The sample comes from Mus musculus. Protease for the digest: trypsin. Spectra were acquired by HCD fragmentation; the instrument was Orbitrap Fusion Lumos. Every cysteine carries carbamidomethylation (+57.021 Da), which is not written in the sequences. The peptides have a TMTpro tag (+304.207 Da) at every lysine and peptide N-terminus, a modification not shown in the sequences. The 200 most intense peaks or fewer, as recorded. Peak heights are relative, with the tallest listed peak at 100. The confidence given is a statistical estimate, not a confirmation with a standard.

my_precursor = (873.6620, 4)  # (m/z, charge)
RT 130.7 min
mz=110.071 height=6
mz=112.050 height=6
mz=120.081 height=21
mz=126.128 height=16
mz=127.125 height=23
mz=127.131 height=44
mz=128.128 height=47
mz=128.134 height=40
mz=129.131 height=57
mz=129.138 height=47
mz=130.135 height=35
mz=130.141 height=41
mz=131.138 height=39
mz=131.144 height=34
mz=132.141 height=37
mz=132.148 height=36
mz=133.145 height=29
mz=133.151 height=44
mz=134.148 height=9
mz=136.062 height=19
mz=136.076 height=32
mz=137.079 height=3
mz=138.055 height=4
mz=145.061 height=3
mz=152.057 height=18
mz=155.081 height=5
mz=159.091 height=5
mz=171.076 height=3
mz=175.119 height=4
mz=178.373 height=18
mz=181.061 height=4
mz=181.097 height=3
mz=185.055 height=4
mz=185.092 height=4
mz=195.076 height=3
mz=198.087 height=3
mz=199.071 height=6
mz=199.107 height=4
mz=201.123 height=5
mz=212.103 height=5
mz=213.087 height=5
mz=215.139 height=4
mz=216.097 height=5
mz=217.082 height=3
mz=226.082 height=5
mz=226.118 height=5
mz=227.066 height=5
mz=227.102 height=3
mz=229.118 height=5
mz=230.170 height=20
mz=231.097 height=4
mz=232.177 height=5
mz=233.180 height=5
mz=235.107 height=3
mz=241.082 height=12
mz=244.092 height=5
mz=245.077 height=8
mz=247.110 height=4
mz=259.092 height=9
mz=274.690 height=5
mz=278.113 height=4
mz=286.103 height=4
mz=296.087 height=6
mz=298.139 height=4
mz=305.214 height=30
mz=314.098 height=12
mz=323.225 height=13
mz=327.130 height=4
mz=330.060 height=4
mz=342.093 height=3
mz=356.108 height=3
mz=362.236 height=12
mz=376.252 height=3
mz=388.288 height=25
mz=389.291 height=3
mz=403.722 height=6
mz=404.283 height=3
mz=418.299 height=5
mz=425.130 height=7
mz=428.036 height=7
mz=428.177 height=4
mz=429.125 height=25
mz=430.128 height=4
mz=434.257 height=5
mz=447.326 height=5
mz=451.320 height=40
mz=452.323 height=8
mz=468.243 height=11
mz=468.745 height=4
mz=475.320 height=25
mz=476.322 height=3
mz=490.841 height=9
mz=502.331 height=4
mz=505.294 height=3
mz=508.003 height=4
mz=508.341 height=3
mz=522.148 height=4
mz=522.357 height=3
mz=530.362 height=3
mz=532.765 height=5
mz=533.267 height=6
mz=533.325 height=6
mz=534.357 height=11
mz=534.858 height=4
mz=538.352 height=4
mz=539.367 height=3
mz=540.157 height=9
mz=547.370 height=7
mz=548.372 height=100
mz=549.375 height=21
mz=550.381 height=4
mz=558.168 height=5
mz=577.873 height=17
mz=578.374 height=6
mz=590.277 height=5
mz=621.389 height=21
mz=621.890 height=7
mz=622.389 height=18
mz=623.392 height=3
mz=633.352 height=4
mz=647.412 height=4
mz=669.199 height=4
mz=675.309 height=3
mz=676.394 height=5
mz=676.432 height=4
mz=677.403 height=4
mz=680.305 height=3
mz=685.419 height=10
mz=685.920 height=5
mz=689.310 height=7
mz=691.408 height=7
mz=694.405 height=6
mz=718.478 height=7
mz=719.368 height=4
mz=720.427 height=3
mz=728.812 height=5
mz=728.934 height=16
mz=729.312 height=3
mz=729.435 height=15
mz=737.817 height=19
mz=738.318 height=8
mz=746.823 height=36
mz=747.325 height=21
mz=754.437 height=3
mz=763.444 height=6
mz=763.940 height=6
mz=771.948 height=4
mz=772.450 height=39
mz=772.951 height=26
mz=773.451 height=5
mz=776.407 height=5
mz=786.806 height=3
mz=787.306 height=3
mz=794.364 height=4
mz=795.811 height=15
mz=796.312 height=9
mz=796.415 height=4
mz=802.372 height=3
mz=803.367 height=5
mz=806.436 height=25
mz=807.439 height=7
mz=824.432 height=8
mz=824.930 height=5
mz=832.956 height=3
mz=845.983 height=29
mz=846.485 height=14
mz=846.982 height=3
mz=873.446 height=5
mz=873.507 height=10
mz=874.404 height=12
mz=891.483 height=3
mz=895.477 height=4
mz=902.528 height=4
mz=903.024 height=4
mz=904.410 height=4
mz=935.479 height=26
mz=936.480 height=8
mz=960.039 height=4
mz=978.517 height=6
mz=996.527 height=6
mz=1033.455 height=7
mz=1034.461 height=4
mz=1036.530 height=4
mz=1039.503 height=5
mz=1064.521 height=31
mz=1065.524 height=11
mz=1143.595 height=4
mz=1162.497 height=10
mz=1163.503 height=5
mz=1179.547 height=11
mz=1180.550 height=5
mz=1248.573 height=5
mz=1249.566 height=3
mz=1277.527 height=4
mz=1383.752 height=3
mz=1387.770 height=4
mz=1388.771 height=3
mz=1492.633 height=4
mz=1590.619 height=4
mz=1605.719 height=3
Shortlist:
* GLFS(ph)DEEDS(ph)EDLFSSQSSSKPK (prob. 0.99)
Molecular formula: C126[13C]21H232N28[15N]6O58P2; Calculated monoisotopic mass: 3490.6252 Da; Error: -1.8 ppm; Intensity explained: 64%; Backbone bonds with an ion: 18 of 21; Protein match: WASH complex subunit 2 (Washc2, Q6PGL7); Position in protein: 530-551; Species: Mus musculus; Measured neutral mass: 3490.619 Da
Fragment matches:
120.08 → imm F
126.13 → reporter ion
127.13 → reporter ion
127.13 → reporter ion
128.13 → reporter ion
128.13 → reporter ion
129.13 → reporter ion
129.14 → reporter ion
130.14 → reporter ion
130.14 → reporter ion
131.14 → reporter ion
131.14 → reporter ion
132.14 → reporter ion
132.15 → reporter ion
133.15 → reporter ion
133.15 → reporter ion
134.15 → reporter ion
198.09 → int SQ-H2O
201.12 → int DL-CO
216.10 → int SQ
217.08 → int DE-CO
227.07 → int DE-H2O
229.12 → int DL
231.10 → int EE-CO
235.11 → int FS
241.08 → int EE-H2O
245.08 → int DE
259.09 → int EE
274.69 → y2++
305.21 → tag ion
362.24 → b1
447.33 → a2
451.32 → y1
452.32 → y1 isotope
475.32 → b2
476.32 → b2 isotope
490.84 → y3++
530.36 → y2-H2O
534.36 → y4++
534.86 → y4++ isotope
548.37 → y2
549.38 → y2 isotope
550.38 → y2 2nd isotope
577.87 → y5++
578.37 → y5++ isotope
621.39 → y6++
621.89 → y6++ isotope
685.42 → y7++
685.92 → y7++ isotope
691.41 → b4-H3PO4
694.41 → int SSSK
720.43 → y8-NH3++
728.93 → y8++
729.44 → y8++ isotope
763.44 → y9-H2O++
763.94 → y9-H2O++ isotope
772.45 → y9++
772.95 → y9++ isotope
773.45 → y9++ 2nd isotope
806.44 → b5-H3PO4
807.44 → b5-H3PO4 isotope
845.98 → y10++
846.49 → y10++ isotope
846.98 → y10++ 2nd isotope
902.53 → y11++
903.02 → y11++ isotope
904.41 → b5
935.48 → b6-H3PO4
936.48 → b6-H3PO4 isotope
960.04 → y12++
1033.46 → b6
1034.46 → b6 isotope
1064.52 → b7-H3PO4
1065.52 → b7-H3PO4 isotope
1162.50 → b7
1163.50 → b7 isotope
1179.55 → b8-H3PO4
1180.55 → b8-H3PO4 isotope
1277.53 → b8
1590.62 → b11-H3PO4